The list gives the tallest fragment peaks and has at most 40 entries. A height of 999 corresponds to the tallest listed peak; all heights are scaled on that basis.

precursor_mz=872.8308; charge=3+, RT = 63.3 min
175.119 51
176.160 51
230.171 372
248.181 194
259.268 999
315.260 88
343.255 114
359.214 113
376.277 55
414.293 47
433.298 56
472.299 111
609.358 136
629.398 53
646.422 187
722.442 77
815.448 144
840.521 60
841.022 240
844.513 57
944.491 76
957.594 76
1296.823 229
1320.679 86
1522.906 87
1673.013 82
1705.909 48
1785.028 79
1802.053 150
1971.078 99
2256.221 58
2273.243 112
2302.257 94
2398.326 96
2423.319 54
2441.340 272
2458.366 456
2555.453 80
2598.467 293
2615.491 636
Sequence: (tmt)-LAGTQDQ(deam)YGRPVLLLN(deam)NK(tmt)R
Confidence: 0.90
Alternatives: n/a
Modified residues: a TMT 6/10/11-plex tag on the N-terminus, deamidation on Q7, deamidation on N16 and a TMT 6/10/11-plex tag on K18; Formula: C110[13C]8H196N30[15N]2O34; Error: -3.6 ppm; Intensity explained: 30%; Bonds covered: 7 of 18; Protein: Laccase (lac2, G1E8V8); Order taken from the database: G3-D6, Y8-R10, P11-N16, N17-K18
Fragment annotation:
175.119 51 y1
176.160 51 ?
230.171 372 intact tag
248.181 194 ?
259.268 999 ?
315.260 88 a1
343.255 114 b1
359.214 113 ?
376.277 55 ?
414.293 47 b2
433.298 56 ?
472.299 111 ?
609.358 136 ?
629.398 53 y3-NH3
646.422 187 y3
722.442 77 ?
815.448 144 b6
840.521 60 ?
841.022 240 ?
844.513 57 ?
944.491 76 b7
957.594 76 ?
1296.823 229 y9
1320.679 86 b10
1522.906 87 ?
1673.013 82 y12
1705.909 48 ?
1785.028 79 y13-NH3
1802.053 150 y13
1971.078 99 b16
2256.221 58 y18-H2O
2273.243 112 ?
2302.257 94 ?
2398.326 96 ?
2423.319 54 ?
2441.340 272 ?
2458.366 456 ?
2555.453 80 ?
2598.467 293 ?
2615.491 636 ?

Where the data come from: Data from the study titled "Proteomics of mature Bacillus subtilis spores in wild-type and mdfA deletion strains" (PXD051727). Biological source: Bacillus subtilis PY79. The sample: strain: PY79; material: mature spores; extract: high pH reversed-phase peptide fraction; fraction: 6. Peptides were produced with trypsin as the protease. What were the spectra measured on? Orbitrap Fusion.